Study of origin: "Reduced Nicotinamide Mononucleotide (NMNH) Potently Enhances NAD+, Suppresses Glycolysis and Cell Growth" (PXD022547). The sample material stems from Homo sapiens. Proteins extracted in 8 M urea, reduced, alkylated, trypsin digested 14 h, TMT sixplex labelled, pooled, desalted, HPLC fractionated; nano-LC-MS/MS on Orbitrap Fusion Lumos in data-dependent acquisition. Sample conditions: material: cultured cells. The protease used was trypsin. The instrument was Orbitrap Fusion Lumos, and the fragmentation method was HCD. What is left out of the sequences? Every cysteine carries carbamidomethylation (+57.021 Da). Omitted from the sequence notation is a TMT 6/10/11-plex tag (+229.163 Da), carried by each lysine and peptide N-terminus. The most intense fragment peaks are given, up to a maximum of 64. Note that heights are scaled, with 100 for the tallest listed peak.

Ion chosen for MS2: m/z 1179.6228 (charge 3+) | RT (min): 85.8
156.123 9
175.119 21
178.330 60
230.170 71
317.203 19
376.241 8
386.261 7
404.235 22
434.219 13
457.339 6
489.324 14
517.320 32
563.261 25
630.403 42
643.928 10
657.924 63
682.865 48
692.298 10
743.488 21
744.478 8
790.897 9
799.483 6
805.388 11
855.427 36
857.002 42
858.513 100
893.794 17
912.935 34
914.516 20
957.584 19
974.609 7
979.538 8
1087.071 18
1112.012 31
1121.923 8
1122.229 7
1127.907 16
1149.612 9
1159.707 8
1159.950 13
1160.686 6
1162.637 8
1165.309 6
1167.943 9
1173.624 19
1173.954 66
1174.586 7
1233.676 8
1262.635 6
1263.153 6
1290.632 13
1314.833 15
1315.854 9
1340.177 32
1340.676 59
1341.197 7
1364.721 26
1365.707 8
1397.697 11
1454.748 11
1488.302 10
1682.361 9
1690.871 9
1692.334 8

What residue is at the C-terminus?
Arginine (R)

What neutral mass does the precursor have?
The calculation (m/z − 1.00728) × 3 returns 3535.847 Da.

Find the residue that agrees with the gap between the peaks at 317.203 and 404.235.
gap=87.032; residue=serine (S); residue mass=87.032

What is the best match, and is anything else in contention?
1. SSILLDVKPWDDETDMAKLEECVR (prob. 0.99)

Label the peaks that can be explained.
175.119 -> y1, 230.170 -> intact tag, 317.203 -> b1, 376.241 -> a2, 404.235 -> b2, 434.219 -> y3, 489.324 -> a3, 517.320 -> b3, 563.261 -> y4, 630.403 -> b4, 657.924 -> b8++, 682.865 -> y9++, 692.298 -> y5, 743.488 -> b5, 790.897 -> y11++, 799.483 -> b10++, 805.388 -> y6, 855.427 -> y12++, 857.002 -> b11++, 858.513 -> b6, 912.935 -> y13++, 914.516 -> b12++, 957.584 -> b7, 1087.071 -> b15++, 1112.012 -> y16++, 1162.637 -> y7, 1173.624 -> precursor-H2O+++, 1173.954 -> precursor-NH3+++, 1233.676 -> y8, 1290.632 -> y17++, 1314.833 -> b8, 1340.177 -> y18++, 1340.676 -> y18++ 13C, 1364.721 -> y9, 1397.697 -> y19++